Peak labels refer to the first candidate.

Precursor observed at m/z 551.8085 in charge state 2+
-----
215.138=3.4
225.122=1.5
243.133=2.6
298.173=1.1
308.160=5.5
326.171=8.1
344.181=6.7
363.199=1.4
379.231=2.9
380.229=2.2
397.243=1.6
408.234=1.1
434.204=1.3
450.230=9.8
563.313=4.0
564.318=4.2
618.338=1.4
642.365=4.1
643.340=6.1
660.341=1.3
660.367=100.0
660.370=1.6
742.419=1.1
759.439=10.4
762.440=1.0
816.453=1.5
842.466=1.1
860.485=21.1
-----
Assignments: 363.199 -> y3 +STR, 450.230 -> y4 +S, 563.313 -> y5 +L, 660.367 -> y6 +P, 759.439 -> y7 +V, 860.485 -> y8 +T, 243.133 -> b2 +EL, 344.181 -> b3 +T, 643.340 -> y6-NH3, 842.466 -> y8-H2O, 225.122 -> b2-H2O, 326.171 -> b3-H2O, 215.138 -> a2, 397.243 -> internal VPLS
What it could be:
1. ELTVPLSSTR | 99%
Modified residues: none | Chemical formula: C47H83N13O17 | Precursor error: -0.5 ppm | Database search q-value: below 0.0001 | Protein match: Uncharacterized protein PYUK71.03c (SPAPYUK71.03c, Q9UT00) | Position in protein: 810-819 | Protein's organism: Schizosaccharomyces pombe | Order taken from the database: E1-L2, S8-R10

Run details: Species: Schizosaccharomyces pombe 927. The sample: material: mitochondria; extract: anti-cMyc immunoprecipitate. Digest: trypsin. Note that the instrument was timsTOF Pro.